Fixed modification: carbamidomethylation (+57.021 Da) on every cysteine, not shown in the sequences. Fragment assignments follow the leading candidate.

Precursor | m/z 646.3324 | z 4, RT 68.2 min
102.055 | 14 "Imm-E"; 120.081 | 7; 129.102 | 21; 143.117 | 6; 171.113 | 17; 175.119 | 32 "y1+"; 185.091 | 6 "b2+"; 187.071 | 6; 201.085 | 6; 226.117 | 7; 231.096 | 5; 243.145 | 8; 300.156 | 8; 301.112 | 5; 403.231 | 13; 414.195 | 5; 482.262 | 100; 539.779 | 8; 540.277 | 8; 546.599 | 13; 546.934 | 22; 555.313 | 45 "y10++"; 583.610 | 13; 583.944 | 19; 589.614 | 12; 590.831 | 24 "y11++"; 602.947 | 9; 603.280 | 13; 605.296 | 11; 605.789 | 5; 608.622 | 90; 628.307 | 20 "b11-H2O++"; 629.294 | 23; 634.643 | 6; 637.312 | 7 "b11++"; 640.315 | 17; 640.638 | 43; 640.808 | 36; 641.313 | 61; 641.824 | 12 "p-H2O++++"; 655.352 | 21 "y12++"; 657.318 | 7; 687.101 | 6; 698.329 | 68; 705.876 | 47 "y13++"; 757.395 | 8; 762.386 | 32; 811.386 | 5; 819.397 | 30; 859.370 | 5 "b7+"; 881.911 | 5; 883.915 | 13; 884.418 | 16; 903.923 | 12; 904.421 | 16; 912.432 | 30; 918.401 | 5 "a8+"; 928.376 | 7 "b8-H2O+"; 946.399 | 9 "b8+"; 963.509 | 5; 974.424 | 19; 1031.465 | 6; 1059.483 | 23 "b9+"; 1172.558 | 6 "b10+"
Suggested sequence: [+42.0106]-AAEMERESLITEAPNAPVTAQRR
Posterior probability: 90%
PTMs: acetylation on the N-terminus; Molecular formula: C107H180N34O38S; Bonds covered: 9 of 22; Neutral mass: 2581.300 Da; Residues the ladder does not order: A1-A2, E3-E7, P14-R22

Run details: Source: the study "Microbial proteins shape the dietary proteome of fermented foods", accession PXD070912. Sample conditions: material: tempeh; extract: SDS lysate, S-Trap tryptic peptides. The proteins were cleaved with trypsin. The mass spectrometer used was Orbitrap Exploris 480, with HCD as the fragmentation method.